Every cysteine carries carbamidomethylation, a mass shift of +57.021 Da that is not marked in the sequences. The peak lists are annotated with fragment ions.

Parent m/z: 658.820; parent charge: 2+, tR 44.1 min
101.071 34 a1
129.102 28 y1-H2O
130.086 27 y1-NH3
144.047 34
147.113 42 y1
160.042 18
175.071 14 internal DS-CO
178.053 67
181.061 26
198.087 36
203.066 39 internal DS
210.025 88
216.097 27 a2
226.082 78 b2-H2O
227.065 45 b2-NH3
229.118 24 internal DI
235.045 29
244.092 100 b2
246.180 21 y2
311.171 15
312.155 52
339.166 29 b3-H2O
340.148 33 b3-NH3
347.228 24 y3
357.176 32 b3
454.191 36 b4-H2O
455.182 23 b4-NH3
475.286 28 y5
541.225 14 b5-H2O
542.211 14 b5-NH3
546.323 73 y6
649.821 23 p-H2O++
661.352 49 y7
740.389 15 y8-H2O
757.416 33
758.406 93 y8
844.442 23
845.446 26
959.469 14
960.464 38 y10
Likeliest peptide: QDIDSPN(+0.98)AGATVK
Reliability: confident, 99%
PTMs: deamidation on N7
Calculated monoisotopic mass: 1315.6256 Da
Order not fixed by the main ion series: Q1-D2, D4-S5, G9-A10

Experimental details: The material is from Drosophila melanogaster. Conditions of this sample: strain: ovarian somatic cells (OSC); material: nuclear extract; medium: Shields and Sang M3 insect medium with fly extract and FBS; extract: anti-L(3)mbt immunoprecipitate. The enzyme used for digestion was trypsin. Instrument used: Q Exactive Plus. Fragmentation used: HCD.